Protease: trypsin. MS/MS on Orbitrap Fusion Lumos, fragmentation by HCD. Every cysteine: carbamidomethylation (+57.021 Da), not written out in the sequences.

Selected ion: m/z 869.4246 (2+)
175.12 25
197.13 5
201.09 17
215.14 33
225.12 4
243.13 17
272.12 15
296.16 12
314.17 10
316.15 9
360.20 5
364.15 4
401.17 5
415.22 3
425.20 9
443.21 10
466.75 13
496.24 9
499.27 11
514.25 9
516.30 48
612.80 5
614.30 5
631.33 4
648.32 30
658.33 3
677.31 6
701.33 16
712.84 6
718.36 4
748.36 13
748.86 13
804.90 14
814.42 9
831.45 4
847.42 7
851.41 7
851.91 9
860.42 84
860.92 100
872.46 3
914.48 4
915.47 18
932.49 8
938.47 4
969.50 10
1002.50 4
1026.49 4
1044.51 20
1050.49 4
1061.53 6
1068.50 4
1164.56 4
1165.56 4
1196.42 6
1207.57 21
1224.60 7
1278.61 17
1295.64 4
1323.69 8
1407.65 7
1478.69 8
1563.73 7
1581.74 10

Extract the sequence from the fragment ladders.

The precursor ion (m/z 869.4246, charge 2+) has a neutral mass of 1736.835 Da.

The y ions, taken from the C-terminus, build up from water plus a proton (19.018):
y1 175.12: +156.10 = R
y? 516.30: +341.18 = a gap (residues unknown)
y? 631.33: +115.03 = D
y? 718.36: +87.03 = S
y? 831.45: +113.09 = L/I
y? 932.49: +101.04 = T
y? 1061.53: +129.04 = E
y? 1224.60: +163.07 = Y
y? 1295.64: +71.04 = A
The last y ion falls 442.20 short of MH+, which corresponds to a gap (residues unknown)

Reading from the N-terminal end, the b series starts at a proton (1.007):
b2 243.13: +242.12 = tentatively E + L/I, or K + N, order unknown
b3 314.17: +71.04 = A
b4 443.21: +129.04 = E
b5 514.25: +71.04 = A
b6 677.31: +163.06 = Y
b? 1563.73: +886.42 = a gap (residues unknown)
Going from the last b ion to the whole peptide (MH+ minus water): 156.10 = R

So far the sequence reads <242.12>AEAYETLSD<341.18>R, with masses in place of the unread parts. Any L could be I.

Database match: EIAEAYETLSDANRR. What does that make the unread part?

242.12 = EI (calculated 242.127)
341.18 = ANR (calculated 341.181)
Peptide mass: 1736.833 Da (calculated).

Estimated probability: 0.99
Identified fragments:
m/z 175.12: y1
m/z 201.09: AE internal
m/z 215.14: a2
m/z 225.12: b2-H2O
m/z 243.13: b2
m/z 272.12: AEA internal
m/z 296.16: b3-H2O
m/z 314.17: b3
m/z 316.15: LSD internal
m/z 364.15: EAY internal
m/z 415.22: a4
m/z 425.20: b4-H2O
m/z 443.21: b4
m/z 466.75: y8 2+
m/z 496.24: b5-H2O
m/z 499.27: y4-NH3
m/z 514.25: b5
m/z 516.30: y4
m/z 612.80: y10 2+
m/z 614.30: y5-NH3
m/z 631.33: y5
m/z 648.32: y11 2+
m/z 677.31: b6
m/z 701.33: y6-NH3
m/z 712.84: y12 2+
m/z 718.36: y6
m/z 748.36: y13 2+
m/z 748.86: y13 2+ isotope
m/z 804.90: y14 2+
m/z 814.42: y7-NH3
m/z 831.45: y7
m/z 860.42: parent-H2O 2+
m/z 860.92: parent-H2O 2+ isotope
m/z 914.48: y8-H2O
m/z 915.47: y8-NH3
m/z 932.49: y8
m/z 1044.51: y9-NH3
m/z 1061.53: y9
m/z 1207.57: y10-NH3
m/z 1224.60: y10
m/z 1278.61: y11-NH3
m/z 1295.64: y11
m/z 1478.69: y13-NH3
m/z 1563.73: b14